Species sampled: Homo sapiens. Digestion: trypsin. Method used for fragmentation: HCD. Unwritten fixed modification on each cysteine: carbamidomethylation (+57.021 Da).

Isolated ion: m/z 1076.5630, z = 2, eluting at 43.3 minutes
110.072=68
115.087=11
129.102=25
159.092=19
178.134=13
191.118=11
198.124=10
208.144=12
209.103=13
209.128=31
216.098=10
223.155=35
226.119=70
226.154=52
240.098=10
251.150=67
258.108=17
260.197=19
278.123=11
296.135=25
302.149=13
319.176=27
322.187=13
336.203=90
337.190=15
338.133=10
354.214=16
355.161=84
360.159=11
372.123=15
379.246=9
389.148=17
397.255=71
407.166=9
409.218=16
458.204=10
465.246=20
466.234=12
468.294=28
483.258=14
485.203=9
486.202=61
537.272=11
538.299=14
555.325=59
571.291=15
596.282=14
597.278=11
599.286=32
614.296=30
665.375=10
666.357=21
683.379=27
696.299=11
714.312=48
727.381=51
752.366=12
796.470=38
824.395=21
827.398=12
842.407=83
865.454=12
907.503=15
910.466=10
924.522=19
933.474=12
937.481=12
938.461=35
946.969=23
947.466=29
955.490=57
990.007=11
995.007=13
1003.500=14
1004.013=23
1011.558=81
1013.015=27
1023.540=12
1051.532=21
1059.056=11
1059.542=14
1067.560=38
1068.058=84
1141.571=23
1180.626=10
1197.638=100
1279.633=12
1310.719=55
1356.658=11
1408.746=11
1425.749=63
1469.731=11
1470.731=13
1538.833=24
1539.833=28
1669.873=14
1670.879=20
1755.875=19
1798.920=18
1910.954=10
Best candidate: KPQEMIDIWSQLQSAHLK
Certainty: confident, 99%
PTMs: none | Theoretical neutral mass: 2151.1147 Da | Error: -1.5 ppm | Source protein: N-acetyllactosaminide beta-1,3-N-acetylglucosaminyltransferase 2 (B3GNT2, Q9NY97) | Residues: 379-396
Identified fragments:
- imm. H, 110.072
- y1-H2O, 129.102
- imm. W, 159.092
- int PQ-CO, 198.124
- b2-H2O, 208.144
- int AH, 209.103
- b2-NH3, 209.128
- int SQ, 216.098
- int HL-CO, 223.155
- int PQ, 226.119
- b2, 226.154
- int QE-H2O, 240.098
- int HL, 251.150
- int QE, 258.108
- y2, 260.197
- int SAH-H2O, 278.123
- int SAH, 296.135
- int AHL, 322.187
- b3-H2O, 336.203
- b3-NH3, 337.190
- b3, 354.214
- int PQE, 355.161
- int MID, 360.159
- y3-H2O, 379.246
- int QEM, 389.148
- y3, 397.255
- int SAHL, 409.218
- b4-H2O, 465.246
- b4-NH3, 466.234
- y4, 468.294
- b4, 483.258
- int PQEM, 486.202
- y5-NH3, 538.299
- y5, 555.325
- b9++, 571.291
- b5-H2O, 596.282
- int PQEMI, 599.286
- b5, 614.296
- y6-H2O, 665.375
- y6-NH3, 666.357
- y6, 683.379
- int PQEMID, 714.312
- b6, 727.381
- y7, 796.470
- b7-H2O, 824.395
- b7, 842.407
- y8-NH3, 907.503
- y8, 924.522
- b8-H2O, 937.481
- b8-NH3, 938.461
- b16++, 946.969
- b16++ M+1, 947.466
- b8, 955.490
- b17-NH3++, 995.007
- y17-NH3++, 1004.013
- y9, 1011.558
- precursor-H2O++, 1067.560
- precursor-NH3++, 1068.058
- b9, 1141.571
- y10, 1197.638
- y11, 1310.719
- b11, 1356.658
- y12, 1425.749
- y13, 1538.833
- y13 M+1, 1539.833
- y14, 1669.873
- y14 M+1, 1670.879
- b15, 1755.875
- y15, 1798.920